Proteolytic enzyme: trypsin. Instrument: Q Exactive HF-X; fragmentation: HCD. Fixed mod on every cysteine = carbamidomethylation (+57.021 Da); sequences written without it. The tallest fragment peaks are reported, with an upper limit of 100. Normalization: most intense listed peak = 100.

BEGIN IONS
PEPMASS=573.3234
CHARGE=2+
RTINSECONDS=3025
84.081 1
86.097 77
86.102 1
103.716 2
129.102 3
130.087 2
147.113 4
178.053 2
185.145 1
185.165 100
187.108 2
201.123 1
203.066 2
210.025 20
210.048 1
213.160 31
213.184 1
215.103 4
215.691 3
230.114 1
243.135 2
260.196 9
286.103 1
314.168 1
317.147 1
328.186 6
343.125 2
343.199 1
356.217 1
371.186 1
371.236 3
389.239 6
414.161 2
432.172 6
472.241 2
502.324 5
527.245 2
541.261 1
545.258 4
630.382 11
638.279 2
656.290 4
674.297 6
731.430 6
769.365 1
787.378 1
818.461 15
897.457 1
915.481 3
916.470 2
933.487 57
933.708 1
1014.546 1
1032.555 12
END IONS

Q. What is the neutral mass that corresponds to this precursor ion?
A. First m/z − 1.00728, then × 2: 1144.632 Da.

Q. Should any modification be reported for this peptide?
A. The answer is no.

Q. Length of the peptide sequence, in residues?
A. The peptide is 11 residues long.

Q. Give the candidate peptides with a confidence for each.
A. IVDSTGALELK
Probability correct: 0.99

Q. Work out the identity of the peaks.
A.
84.081 → imm(K-NH3)
86.097 → imm(L/I)
129.102 → y1-H2O
130.087 → y1-NH3
147.113 → y1
185.165 → a2
187.108 → int. VD-CO
203.066 → int. DS
213.160 → b2
215.103 → int. VD
230.114 → int. TGA
243.135 → int. LE
260.196 → y2
314.168 → int. ALE
317.147 → int. STGA
328.186 → b3
343.199 → int. TGAL
356.217 → int. LEL
389.239 → y3
502.324 → y4
630.382 → y6
731.430 → y7
818.461 → y8
915.481 → y9-H2O
916.470 → y9-NH3
933.487 → y9
1014.546 → y10-H2O
1032.555 → y10

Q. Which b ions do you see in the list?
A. b2 and b3.

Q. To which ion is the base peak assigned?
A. m/z 185.165: a2, the first 2 residues (IV), charge 1+, minus CO.

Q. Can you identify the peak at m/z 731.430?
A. That peak, m/z 731.430, is y7: the last 7 residues (TGALELK), charge 1+.

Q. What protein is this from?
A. Dihydrolipoyl dehydrogenase (GCSL, D8LBF4), residues 196 to 206.